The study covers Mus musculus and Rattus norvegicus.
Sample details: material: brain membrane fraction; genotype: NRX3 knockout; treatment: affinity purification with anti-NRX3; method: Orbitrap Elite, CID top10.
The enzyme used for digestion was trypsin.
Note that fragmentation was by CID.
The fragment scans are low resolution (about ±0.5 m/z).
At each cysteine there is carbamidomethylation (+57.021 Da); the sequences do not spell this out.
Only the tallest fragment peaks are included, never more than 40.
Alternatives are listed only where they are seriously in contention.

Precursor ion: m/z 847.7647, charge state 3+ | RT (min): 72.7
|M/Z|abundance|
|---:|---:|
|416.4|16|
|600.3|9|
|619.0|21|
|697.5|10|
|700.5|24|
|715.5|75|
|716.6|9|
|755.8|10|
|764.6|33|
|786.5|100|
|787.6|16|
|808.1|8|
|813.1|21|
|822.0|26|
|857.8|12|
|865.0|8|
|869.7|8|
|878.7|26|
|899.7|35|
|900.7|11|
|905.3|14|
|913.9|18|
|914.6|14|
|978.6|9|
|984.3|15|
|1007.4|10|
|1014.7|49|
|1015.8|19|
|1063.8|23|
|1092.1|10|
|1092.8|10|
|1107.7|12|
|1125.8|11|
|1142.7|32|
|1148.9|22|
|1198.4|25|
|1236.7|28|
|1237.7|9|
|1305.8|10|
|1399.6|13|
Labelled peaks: y4 416.4, y7 +S[Formyl]AL 715.5, y8 +A 786.5, y9 +L 899.7, y10 +D 1014.7, y11 +Q 1142.7, y12 +Y 1305.8, b9 978.6, b10 +E 1107.7, b11 +E 1236.7, b11^2+ 619.0, b12^2+ +Y 700.5, b13^2+ +Q 764.6, b14^2+ +D 822.0, b15^2+ +L 878.7, b16^2+ +A 913.9, b18^2+ +S[Formyl]A 1007.4, b19^2+ +L 1063.8, b20^2+ +G 1092.1, b22^2+ +LV 1198.4, y7-H2O 697.5, b14-H2O^2+ 813.1, y7 M+1 716.6, y8 M+1 787.6, y9 M+1 900.7, y10 M+1 1015.8, b11 M+1 1237.7
Shortlist:
  ILQNSHGVEEEYQDLAS[Formyl]ALGLVK [90%]
Mods: formylation on S17 | Elemental formula: C111H177N29O39 | Cleavages seen: 12 of 22 | Protein match: Rho guanine nucleotide exchange factor 2 (Arhgef2, Q60875) | Residues: 402-424